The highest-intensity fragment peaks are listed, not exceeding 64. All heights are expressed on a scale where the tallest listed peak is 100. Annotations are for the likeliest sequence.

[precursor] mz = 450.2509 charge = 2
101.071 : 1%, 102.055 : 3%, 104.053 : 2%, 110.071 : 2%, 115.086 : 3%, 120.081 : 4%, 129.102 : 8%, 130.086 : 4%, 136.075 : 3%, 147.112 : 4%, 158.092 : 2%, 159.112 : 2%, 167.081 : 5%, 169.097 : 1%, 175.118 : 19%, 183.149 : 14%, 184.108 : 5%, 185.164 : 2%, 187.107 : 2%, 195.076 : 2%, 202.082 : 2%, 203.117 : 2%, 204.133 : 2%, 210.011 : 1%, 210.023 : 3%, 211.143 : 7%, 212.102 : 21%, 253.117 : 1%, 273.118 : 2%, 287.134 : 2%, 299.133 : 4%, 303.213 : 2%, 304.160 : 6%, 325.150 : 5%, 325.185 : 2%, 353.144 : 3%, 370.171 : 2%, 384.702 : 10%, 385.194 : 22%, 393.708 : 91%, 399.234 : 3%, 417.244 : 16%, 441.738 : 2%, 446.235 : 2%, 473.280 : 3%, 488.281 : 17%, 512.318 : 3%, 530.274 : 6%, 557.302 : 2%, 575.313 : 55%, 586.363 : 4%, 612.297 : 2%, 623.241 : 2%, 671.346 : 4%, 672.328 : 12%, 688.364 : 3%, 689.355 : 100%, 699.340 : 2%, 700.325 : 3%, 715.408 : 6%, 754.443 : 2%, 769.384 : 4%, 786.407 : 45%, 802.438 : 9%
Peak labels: 175.118 = y1 | 304.160 = y2 | 417.244 = y3 | 488.281 = y4 | 575.313 = y5 | 689.355 = y6 | 786.407 = y7 | 393.708 = y7++ | 211.143 = b2 | 325.185 = b3 | 158.092 = y1-NH3 | 287.134 = y2-NH3 | 399.234 = y3-H2O | 557.302 = y5-H2O | 671.346 = y6-H2O | 672.328 = y6-NH3 | 769.384 = y7-NH3 | 384.702 = y7-H2O++ | 385.194 = y7-NH3++ | 183.149 = a2 | 441.738 = parent-NH3++ | 184.108 = int. PN-CO | 202.082 = int. NS | 212.102 = int. PN | 273.118 = int. NSA | 299.133 = int. PNS | 370.171 = int. PNSA | 612.297 = int. PNSALE | 102.055 = Imm-E
ID: LPNSALER - 0.99
Mods: none | Elemental formula: C38H66N12O13 | Calculated mass: 898.4872 Da | Mass error: +0.0 ppm | Explained intensity: 81% | Neutral mass: 898.487 Da | Residues whose order the peaks leave open: none

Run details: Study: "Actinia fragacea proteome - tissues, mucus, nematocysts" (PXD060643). Source organism: Actinia fragacea. Experimental condition: extract: SDT buffer protein extract, trypsin digest. Peptides were generated by digestion with trypsin. The mass spectrometer used was Q Exactive HF, with HCD as the fragmentation method.